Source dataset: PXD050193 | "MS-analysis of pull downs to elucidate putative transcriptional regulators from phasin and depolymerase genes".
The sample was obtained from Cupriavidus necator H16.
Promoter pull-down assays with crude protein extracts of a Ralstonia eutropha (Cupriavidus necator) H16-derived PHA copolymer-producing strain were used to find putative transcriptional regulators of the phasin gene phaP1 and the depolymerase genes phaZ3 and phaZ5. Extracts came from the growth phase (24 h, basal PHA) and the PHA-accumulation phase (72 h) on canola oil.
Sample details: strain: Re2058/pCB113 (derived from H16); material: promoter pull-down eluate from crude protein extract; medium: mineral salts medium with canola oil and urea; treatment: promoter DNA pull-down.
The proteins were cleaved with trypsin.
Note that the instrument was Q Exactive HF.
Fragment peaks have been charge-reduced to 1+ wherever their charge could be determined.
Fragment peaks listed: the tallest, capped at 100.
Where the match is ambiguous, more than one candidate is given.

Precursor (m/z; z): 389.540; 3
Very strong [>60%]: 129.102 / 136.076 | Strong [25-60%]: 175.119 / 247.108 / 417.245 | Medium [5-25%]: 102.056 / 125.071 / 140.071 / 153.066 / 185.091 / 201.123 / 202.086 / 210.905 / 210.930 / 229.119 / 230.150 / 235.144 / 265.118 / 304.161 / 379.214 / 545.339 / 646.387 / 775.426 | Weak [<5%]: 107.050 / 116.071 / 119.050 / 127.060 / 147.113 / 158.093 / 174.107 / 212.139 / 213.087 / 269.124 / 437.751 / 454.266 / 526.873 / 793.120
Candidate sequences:
  EYVETKLER [0.99]
Modifications: none | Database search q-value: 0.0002 | Source protein: Ribosome hibernation promoting factor (hpf, P28613) | Residues: 18-26
Identified fragments:
- immonium Y, 136.08
- y3, 417.25
- y1, 175.12
- int. VE-CO, 201.12
- y2, 304.16
- y5, 646.39
- a1, 102.06
- int. VE, 229.12
- y4, 545.34
- a2, 265.12
- y6-H2O++, 379.21
- int. TK, 230.15
- y6, 775.43
- y1-NH3, 158.09
- int. TK-H2O, 212.14
- y7++, 437.75